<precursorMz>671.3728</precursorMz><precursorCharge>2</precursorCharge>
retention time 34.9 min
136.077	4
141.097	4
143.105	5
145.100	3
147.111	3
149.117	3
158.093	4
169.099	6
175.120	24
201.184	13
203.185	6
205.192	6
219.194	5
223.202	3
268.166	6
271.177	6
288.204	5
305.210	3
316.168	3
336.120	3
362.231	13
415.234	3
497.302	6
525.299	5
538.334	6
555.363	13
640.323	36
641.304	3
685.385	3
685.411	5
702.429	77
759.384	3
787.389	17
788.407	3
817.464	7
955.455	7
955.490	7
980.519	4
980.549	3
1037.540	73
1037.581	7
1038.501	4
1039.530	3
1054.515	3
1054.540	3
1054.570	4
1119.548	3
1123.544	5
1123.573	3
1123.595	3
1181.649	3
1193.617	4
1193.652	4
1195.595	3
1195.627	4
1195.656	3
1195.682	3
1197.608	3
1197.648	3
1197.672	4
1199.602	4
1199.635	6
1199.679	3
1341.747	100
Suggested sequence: (itraq8)-GYDFPAVLR (confidence 0.99)
Modifications: an iTRAQ 8-plex tag on the N-terminus
Chemical formula: C56[13C]7H96N15[15N]O16
Mass error: -6.3 ppm
Intensity explained: 61%
Bonds covered: 7 of 8
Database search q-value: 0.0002
From protein: EH domain containing 2 (EHD2, A0ABI8ACV1)
Location: 168-176
Residues the ladder does not order: P5-A6
Interpreted peaks: y1 (175.120), y2 (288.204), y5 (555.363), y6 (702.429), y7 (817.464), y8 (980.519), b1 (362.231), b2 (525.299), b3 (640.323), b4 (787.389), b6 (955.490), b7 (1054.540), y1-NH3 (158.093), y2-NH3 (271.177), y5-NH3 (538.334), y6-NH3 (685.411), a2 (497.302), precursor (1341.747), PA internal (169.099), PAV internal (268.166), FPA internal (316.168), FPAV internal (415.234), imm Y (136.077), whole tag (305.210)

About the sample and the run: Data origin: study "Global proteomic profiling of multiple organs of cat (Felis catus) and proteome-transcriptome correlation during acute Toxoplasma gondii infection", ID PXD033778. In terms of species, the sample is from Felis catus. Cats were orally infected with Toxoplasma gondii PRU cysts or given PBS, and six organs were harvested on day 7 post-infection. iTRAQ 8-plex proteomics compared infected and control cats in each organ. Recorded for this sample: time: 7 days post-infection. Digested with trypsin. These spectra were measured on TripleTOF 5600.